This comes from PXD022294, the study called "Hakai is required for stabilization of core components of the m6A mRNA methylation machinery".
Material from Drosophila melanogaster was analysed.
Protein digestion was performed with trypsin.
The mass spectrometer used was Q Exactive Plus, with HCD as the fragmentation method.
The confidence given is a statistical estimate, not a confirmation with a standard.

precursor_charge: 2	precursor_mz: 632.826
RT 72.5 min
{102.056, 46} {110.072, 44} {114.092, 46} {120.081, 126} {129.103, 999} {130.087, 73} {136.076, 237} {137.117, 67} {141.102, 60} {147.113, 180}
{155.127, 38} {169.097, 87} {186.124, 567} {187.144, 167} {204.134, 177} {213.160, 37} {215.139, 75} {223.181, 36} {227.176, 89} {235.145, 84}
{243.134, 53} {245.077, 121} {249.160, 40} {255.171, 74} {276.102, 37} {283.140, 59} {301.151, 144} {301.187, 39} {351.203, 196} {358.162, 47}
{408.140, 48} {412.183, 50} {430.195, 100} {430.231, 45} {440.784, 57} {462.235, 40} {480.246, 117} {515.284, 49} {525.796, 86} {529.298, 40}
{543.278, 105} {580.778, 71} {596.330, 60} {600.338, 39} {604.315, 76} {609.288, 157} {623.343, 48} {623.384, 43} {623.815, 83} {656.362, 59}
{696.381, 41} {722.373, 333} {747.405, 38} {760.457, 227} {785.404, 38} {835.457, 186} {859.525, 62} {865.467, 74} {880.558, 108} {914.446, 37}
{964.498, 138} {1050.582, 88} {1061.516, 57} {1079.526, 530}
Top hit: GKDEILEEFGK
Reliability: 99%
Modified residues: none; Backbone bonds with an ion: 10 of 10
Peak assignments:
ion	m/z
immonium E	102.056
immonium F	120.081
y1-18	129.103
y1-17	130.087
y1	147.113
b2-17	169.097
b2	186.124
y2	204.134
int EI-28	215.139
int IL	227.176
int EI	243.134
int DE	245.077
b3-18	283.140
b3	301.151
y3	351.203
int DEI	358.162
b4-18	412.183
b4	430.195
y4-18	462.235
y4	480.246
a5	515.284
b5	543.278
y10^2	604.315
y5	609.288
precursor-18^2	623.815
b6	656.362
y6	722.373
b7	785.404
y7	835.457
b8	914.446
y8	964.498
b9	1061.516
y9	1079.526